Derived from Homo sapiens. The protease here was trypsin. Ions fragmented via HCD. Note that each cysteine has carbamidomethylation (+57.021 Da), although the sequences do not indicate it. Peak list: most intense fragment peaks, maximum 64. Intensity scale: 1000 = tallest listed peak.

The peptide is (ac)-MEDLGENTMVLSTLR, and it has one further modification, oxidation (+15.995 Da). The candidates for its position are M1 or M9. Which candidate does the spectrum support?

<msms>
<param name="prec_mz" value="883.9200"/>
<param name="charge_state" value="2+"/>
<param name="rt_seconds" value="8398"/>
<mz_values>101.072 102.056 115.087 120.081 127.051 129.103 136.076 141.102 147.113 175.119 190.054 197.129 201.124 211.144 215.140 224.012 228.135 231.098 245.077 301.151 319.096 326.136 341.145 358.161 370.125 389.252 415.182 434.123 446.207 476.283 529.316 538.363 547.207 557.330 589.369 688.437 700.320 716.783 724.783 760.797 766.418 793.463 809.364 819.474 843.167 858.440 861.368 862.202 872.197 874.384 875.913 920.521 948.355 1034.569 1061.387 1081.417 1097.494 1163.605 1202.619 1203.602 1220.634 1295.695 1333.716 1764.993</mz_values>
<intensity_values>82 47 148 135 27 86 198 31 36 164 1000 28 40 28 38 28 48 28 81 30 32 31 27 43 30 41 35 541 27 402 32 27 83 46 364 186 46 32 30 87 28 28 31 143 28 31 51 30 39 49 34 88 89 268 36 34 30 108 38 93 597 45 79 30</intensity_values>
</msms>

When tested against b1 at 190.054, b3 at 434.123 and y11 at 1220.634, the placement at M1 holds and the placement at M9 does not. The location is M1: (ac)-M(ox)EDLGENTMVLSTLR.

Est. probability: 0.99
Peak identities:
  190.054 b1
  1220.634 y11
  434.123 b3
  476.283 y4
  589.369 y5
  1034.569 y9
  688.437 y6
  175.119 y1
  819.474 y7
  1163.605 y10
  1203.602 y11-17
  948.355 b8
  920.521 y8
  547.207 b4
  245.077 ED internal
  1333.716 y12
  102.056 imm(E)
  358.161 EDL internal
  389.252 y3
  201.124 LS internal
  1202.619 y11-18
  215.140 TL internal
  1061.387 b9-18
  415.182 EDLG internal
  319.096 b2
  370.125 b3-64
  197.129 TL-18 internal
  446.207 NTMV internal